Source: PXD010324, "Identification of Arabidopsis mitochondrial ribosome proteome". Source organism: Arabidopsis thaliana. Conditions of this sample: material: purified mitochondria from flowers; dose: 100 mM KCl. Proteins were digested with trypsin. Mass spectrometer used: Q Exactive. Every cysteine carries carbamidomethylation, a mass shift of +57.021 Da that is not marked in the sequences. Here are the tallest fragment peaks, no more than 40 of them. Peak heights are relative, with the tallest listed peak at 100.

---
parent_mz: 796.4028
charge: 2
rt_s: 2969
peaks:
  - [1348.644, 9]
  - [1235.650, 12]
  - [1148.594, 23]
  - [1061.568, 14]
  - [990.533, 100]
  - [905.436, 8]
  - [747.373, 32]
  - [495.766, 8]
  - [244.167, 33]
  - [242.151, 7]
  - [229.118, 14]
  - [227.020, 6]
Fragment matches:
- 244.167: y2 +PK
- 990.533: y9
- 495.766: y9++
- 1061.568: y10 +A
- 1148.594: y11 +S
- 1235.650: y12 +S
- 242.151: b3 +GAI
- 1348.644: b14
- 229.118: internal-ID
Best hit: GAIDSSAPAESKAYPK 0.90
Mods: none; Calculated mass: 1590.7890 Da; Intensity explained: 82%; Cleavages seen: 6 of 15; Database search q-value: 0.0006; Stretches of unproven order: G1-I3, P8-Y14, P15-K16